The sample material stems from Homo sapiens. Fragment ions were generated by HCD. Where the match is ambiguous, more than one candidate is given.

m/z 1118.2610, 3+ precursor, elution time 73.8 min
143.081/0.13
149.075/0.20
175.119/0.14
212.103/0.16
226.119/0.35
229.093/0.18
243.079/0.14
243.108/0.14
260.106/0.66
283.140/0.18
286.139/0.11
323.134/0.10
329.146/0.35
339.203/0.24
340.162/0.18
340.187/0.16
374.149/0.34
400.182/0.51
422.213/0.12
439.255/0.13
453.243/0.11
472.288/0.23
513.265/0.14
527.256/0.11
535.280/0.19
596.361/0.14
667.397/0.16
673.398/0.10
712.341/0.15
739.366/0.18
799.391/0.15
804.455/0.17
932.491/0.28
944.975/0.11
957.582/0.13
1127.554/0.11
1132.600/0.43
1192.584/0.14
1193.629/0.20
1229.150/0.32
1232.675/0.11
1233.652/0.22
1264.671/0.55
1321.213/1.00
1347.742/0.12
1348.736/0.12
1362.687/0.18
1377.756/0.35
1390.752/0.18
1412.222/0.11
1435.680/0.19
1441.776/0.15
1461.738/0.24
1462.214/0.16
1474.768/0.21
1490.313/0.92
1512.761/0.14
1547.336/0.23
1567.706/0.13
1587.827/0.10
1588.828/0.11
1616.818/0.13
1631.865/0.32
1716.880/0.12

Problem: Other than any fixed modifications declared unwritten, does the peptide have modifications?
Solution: The answer is no.

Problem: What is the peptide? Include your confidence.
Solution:
1. MQNPQILAALQERLDGLVETPTGYIESLPR, high

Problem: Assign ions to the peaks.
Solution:
| m/z | ion |
|---|---|
| 143.081 | int(AA) |
| 175.119 | y1 |
| 212.103 | int(NP) |
| 226.119 | int(PQ) |
| 243.079 | b2-NH3 |
| 243.108 | int(QN) |
| 260.106 | b2 |
| 286.139 | int(LDG) |
| 339.203 | int(PQI) |
| 340.162 | int(QNP) |
| 374.149 | b3 |
| 453.243 | int(NPQI) |
| 472.288 | y4 |
| 712.341 | b6 |
| 1132.600 | y10 |
| 1193.629 | y21²⁺ |
| 1229.150 | y22²⁺ |
| 1233.652 | y11 |
| 1264.671 | y23²⁺ |
| 1321.213 | y24²⁺ |
| 1362.687 | y12 |
| 1377.756 | y25²⁺ |
| 1441.776 | y26²⁺ |
| 1490.313 | y27²⁺ |
| 1547.336 | y28²⁺ |
| 1631.865 | y15 |